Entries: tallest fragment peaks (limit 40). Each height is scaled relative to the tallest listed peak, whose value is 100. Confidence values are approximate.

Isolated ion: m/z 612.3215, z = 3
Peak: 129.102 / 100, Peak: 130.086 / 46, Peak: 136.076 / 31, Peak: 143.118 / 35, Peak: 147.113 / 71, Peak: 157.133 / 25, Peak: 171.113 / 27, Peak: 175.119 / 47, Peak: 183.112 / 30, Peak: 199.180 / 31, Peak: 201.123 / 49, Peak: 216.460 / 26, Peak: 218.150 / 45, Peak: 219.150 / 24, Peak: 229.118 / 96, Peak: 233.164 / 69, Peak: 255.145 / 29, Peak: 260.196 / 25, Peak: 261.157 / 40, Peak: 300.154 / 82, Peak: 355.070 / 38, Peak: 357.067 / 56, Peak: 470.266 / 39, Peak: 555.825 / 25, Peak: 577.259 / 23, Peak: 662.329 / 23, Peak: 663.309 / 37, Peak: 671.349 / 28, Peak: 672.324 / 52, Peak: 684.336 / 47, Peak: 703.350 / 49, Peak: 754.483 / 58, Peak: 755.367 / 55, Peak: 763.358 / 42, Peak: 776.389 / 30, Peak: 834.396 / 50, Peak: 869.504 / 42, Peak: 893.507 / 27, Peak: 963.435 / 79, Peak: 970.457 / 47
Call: LDALQDTGM[Oxidation]NHHLLLK
Confidence in the match: probable
Other contenders: none in contention
Mods: oxidation on M9; Precursor error: +1.1 ppm; Intensity explained: 29%; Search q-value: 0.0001; Organism: Mus musculus; Neutral mass: 1833.943 Da
Labelled peaks:
Peak: 129.102 / 100 <y1-H2O>, Peak: 130.086 / 46 <y1-NH3>, Peak: 136.076 / 31 <?>, Peak: 143.118 / 35 <?>, Peak: 147.113 / 71 <y1>, Peak: 157.133 / 25 <?>, Peak: 171.113 / 27 <?>, Peak: 175.119 / 47 <?>, Peak: 183.112 / 30 <?>, Peak: 199.180 / 31 <?>, Peak: 201.123 / 49 <a2>, Peak: 216.460 / 26 <?>, Peak: 218.150 / 45 <?>, Peak: 219.150 / 24 <?>, Peak: 229.118 / 96 <b2>, Peak: 233.164 / 69 <?>, Peak: 255.145 / 29 <?>, Peak: 260.196 / 25 <y2>, Peak: 261.157 / 40 <?>, Peak: 300.154 / 82 <b3>, Peak: 355.070 / 38 <?>, Peak: 357.067 / 56 <?>, Peak: 470.266 / 39 <?>, Peak: 555.825 / 25 <?>, Peak: 577.259 / 23 <?>, Peak: 662.329 / 23 <?>, Peak: 663.309 / 37 <?>, Peak: 671.349 / 28 <?>, Peak: 672.324 / 52 <?>, Peak: 684.336 / 47 <?>, Peak: 703.350 / 49 <y12-NH3^2+>, Peak: 754.483 / 58 <?>, Peak: 755.367 / 55 <?>, Peak: 763.358 / 42 <?>, Peak: 776.389 / 30 <?>, Peak: 834.396 / 50 <?>, Peak: 869.504 / 42 <?>, Peak: 893.507 / 27 <?>, Peak: 963.435 / 79 <?>, Peak: 970.457 / 47 <?>
Likely interfering peptide: LFEASVETGDR (2+, m/z 612.30): y1 175.119, b2 261.157, y5 577.259, y7 763.358, y8 834.396, y9 963.435

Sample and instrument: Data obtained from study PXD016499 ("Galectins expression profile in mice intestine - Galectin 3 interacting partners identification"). Species: Mus musculus. Recorded for this sample: strain: C57BL/6; material: jejunum enterocytes. The protease here was trypsin. The experiment used HCD for fragmentation.